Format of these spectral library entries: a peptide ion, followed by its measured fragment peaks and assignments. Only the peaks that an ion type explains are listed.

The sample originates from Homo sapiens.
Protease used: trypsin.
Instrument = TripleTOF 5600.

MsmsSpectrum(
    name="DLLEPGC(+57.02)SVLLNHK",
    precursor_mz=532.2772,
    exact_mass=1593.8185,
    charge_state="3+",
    Mz=[86.097,147.115,201.123,215.138,229.118,243.132,342.203,398.219,471.237,514.267,554.294,562.793,618.313,624.373,627.308,683.862,723.450,810.488,1010.508,1027.547],
    rel=[35,9,100,28,38,16,16,20,10,10,18,96,30,20,13,25,9,11,11,21],
    ion=["imm(L/I)","y1","a2","internal-LE-CO","b2","internal-LE","b3","y3","b4","y9²⁺","y10-NH3²⁺","y10²⁺","y11-H2O²⁺","y5","y11²⁺","y12²⁺","y6","y7","y9-NH3","y9"]
)
Confidence: confident

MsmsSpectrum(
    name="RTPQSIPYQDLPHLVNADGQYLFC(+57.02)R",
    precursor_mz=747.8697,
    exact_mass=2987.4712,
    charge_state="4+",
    Mz=[136.076,233.130,318.129,335.149,482.208,504.204,552.275,570.290,595.294,655.386,683.376,758.354,758.380,823.939,943.439,966.010,1116.071,1153.542,1186.573,1243.552,1299.659,1324.603,1342.638,1455.698],
    rel=[26,21,13,14,43,19,24,51,37,50,100,39,33,11,24,12,14,18,16,20,11,12,16,12],
    ion=["imm(Y)","b4-H2O²⁺","y2-NH3","y2","y3","internal-PYQD","b5-H2O","b5","y4","a6","b6","y5","b13-H2O²⁺","b14²⁺","y7","b17²⁺","b20²⁺","y19²⁺","b10","y10","b11","y11-H2O","y11","y12"]
)
Confidence: confident